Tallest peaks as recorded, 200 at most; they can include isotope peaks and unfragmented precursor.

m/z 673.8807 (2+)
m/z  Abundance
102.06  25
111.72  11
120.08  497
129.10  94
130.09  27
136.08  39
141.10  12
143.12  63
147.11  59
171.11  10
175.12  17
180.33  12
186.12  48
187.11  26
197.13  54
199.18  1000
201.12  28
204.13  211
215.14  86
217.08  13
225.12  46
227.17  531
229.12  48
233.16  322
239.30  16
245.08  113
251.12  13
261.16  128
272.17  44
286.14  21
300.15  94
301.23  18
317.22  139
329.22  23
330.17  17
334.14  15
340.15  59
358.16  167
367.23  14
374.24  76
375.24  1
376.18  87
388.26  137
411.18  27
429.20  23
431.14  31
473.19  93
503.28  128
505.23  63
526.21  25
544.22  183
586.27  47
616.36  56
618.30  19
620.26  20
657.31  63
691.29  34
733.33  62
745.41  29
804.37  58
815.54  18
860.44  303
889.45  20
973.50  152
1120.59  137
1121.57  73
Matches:
1) IIFIDELDAIGK - 0.85
2) IIFIDEIDAIGK - 0.15
Precursor mass error: -1.8 ppm; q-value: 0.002; Measured neutral mass: 1345.747 Da; Residues the ladder does not order: none
Fragment matches for the leading candidate:
| m/z | ion |
|---|---|
| 102.06 | Imm-E |
| 120.08 | Imm-F |
| 129.10 | y1-18 |
| 130.09 | y1-17 |
| 143.12 | int. IG-28 |
| 147.11 | y1 |
| 171.11 | int. IG |
| 186.12 | y2-18 |
| 187.11 | y2-17 |
| 199.18 | a2 |
| 201.12 | int. ID-28 |
| 204.13 | y2 |
| 217.08 | int. DE-28 |
| 227.17 | b2 |
| 229.12 | int. ID |
| 233.16 | int. IF-28 |
| 245.08 | int. DE |
| 261.16 | int. IF |
| 300.15 | int. LDA |
| 317.22 | y3 |
| 340.15 | int. IDE-18 |
| 358.16 | int. IDE |
| 374.24 | b3 |
| 375.24 | b3 iso1 |
| 376.18 | int. FID |
| 388.26 | y4 |
| 429.20 | int. ELDA |
| 473.19 | int. DELD |
| 503.28 | y5 |
| 505.23 | int. FIDE |
| 616.36 | y6 |
| 745.41 | y7 |
| 860.44 | y8 |
| 973.50 | y9 |
| 1120.59 | y10 |

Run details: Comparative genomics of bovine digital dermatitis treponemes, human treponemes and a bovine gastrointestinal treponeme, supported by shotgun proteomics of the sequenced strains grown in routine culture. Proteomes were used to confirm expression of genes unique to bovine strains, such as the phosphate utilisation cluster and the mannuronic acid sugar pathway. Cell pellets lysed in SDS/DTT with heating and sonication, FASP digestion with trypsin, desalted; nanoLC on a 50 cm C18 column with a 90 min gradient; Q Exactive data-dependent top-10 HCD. Experimental condition: material: cell pellet. The digesting enzyme was trypsin. Tandem mass spectra were obtained on Q Exactive.